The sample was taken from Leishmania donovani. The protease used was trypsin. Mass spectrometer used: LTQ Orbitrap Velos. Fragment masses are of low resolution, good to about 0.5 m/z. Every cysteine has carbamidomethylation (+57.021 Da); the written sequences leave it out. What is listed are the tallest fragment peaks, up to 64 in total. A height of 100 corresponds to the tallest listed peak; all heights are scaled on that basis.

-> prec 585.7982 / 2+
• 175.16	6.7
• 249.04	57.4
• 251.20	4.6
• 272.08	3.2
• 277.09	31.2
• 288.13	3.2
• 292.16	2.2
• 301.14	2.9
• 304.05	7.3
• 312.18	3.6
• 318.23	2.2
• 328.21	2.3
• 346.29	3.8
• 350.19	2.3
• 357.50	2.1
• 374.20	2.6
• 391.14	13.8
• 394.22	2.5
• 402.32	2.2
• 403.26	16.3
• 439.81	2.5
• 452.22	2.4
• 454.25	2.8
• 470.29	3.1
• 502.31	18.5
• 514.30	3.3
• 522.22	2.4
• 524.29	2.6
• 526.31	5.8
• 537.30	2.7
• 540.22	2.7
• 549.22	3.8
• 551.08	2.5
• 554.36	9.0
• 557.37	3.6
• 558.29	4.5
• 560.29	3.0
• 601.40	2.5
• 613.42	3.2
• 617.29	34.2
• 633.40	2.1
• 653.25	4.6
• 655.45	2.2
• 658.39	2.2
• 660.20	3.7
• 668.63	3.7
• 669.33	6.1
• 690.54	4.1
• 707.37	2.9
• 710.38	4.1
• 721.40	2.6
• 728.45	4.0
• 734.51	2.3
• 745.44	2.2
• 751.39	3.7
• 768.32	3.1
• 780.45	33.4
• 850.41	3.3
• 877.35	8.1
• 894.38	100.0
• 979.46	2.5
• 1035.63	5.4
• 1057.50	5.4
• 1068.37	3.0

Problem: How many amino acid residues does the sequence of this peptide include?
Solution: 9 residues in total.

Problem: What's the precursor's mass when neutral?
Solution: The m/z less the proton mass (1.00728), all multiplied by 2, is 1169.582 Da.

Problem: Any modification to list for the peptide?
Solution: No, none to report.

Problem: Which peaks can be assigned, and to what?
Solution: {"175.16": "y1+ +R", "403.26": "y3+ +VE", "502.31": "y4+ +V", "617.29": "y5+ +D", "780.45": "y6+ +Y", "894.38": "y7+ +N", "1057.50": "y8+ +Y", "277.09": "b2+ +LY", "391.14": "b3+ +N", "554.36": "b4+ +Y", "669.33": "b5+ +D", "768.32": "b6+ +V", "877.35": "y7-NH3+", "374.20": "b3-NH3+", "537.30": "b4-NH3+", "751.39": "b6-NH3+", "850.41": "b7-NH3+", "979.46": "b8-NH3+", "249.04": "a2+", "526.31": "a4+"}

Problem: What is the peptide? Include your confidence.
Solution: LYNYDVVER, probability 99%

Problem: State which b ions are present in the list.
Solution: b2, b3, b4, b5 and b6.

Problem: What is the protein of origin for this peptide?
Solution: Prefoldin subunit 3 (CGC20_5165, A0A3Q8IC74), residues 176 to 184.